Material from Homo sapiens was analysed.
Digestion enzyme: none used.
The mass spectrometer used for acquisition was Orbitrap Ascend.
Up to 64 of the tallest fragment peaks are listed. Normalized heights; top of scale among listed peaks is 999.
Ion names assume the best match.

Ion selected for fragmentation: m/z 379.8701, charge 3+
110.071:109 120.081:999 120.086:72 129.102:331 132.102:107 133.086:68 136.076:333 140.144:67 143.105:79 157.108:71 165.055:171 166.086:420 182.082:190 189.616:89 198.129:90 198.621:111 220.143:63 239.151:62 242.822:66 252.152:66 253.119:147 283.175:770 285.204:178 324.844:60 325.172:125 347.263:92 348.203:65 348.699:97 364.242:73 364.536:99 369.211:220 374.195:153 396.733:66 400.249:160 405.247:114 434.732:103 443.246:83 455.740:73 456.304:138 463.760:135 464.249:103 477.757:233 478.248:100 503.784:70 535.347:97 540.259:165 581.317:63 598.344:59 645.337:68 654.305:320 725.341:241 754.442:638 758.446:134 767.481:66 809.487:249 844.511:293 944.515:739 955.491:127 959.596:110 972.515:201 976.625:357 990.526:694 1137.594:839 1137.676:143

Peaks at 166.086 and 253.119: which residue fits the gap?
Spacing 87.033 -> serine (S), residue mass 87.032.

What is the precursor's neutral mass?
1136.588 Da, found by subtracting 1.00728 from the m/z and multiplying the difference by 3.

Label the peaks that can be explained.
y1 (166.086), y2 (253.119), y4 (540.259), y5 (654.305), y6 (725.341), b2 (285.204), b2(2+) (143.105), b5 (598.344), b6 (754.442), b7(2+) (443.246), b8 (972.515), b3-18(2+) (198.129), b3-17(2+) (198.621), b5-17 (581.317), b6-17(2+) (369.211), b7-17(2+) (434.732), b8-17 (955.491), b8-18(2+) (477.757), b8-17(2+) (478.248), a8 (944.515), parent-17(3+) (374.195), parent (1137.594), imm(F) (120.081)

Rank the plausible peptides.
RKQANRMSF (99%)